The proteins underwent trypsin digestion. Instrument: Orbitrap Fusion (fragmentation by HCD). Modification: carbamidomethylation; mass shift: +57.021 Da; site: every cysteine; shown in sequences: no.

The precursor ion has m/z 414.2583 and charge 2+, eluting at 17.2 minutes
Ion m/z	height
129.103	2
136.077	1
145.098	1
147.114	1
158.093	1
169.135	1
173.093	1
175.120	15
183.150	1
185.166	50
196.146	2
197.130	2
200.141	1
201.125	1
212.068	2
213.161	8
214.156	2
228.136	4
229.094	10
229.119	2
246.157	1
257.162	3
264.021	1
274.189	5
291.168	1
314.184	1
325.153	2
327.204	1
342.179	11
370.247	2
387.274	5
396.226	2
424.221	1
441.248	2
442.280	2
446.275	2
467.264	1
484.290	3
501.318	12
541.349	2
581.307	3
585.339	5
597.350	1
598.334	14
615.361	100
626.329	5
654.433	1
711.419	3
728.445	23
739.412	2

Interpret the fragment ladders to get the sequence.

The precursor ion (m/z 414.2583, charge 2+) has a neutral mass of 826.502 Da.

Stepping through the y ions from the C-terminus, beginning from water plus a proton (19.018):
y1 175.120: +156.102 = R
y2 274.189: +99.069 = V
y3 387.274: +113.085 = L/I
y4 501.318: +114.044 = N
y5 615.361: +114.043 = N
y6 728.445: +113.084 = L/I
What remains between the final y ion and the whole peptide (MH+)? 99.06 = V

b-ion ladder, read starting at the N-terminus, from a single proton (1.007):
b2 213.161: +212.154 = a gap consistent with L/I + V
b3 327.204: +114.043 = N
b4 441.248: +114.044 = N
Last b ion to whole peptide (MH+, less water): 368.25 = an open gap

Peptide: VINNLVR | calculated mass: 826.502 Da. Caveat: nothing in these steps tells L from I.

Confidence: 0.99
Assignments: 158.093 y1-NH3+, 175.120 y1+, 185.166 a2+, 200.141 int. IN-CO, 213.161 b2+, 228.136 int. IN, 229.094 int. NN, 257.162 y2-NH3+, 274.189 y2+, 327.204 b3+, 342.179 int. INN, 370.247 y3-NH3+, 387.274 y3+, 424.221 b4-NH3+, 441.248 b4+, 484.290 y4-NH3+, 501.318 y4+, 598.334 y5-NH3+, 615.361 y5+, 711.419 y6-NH3+, 728.445 y6+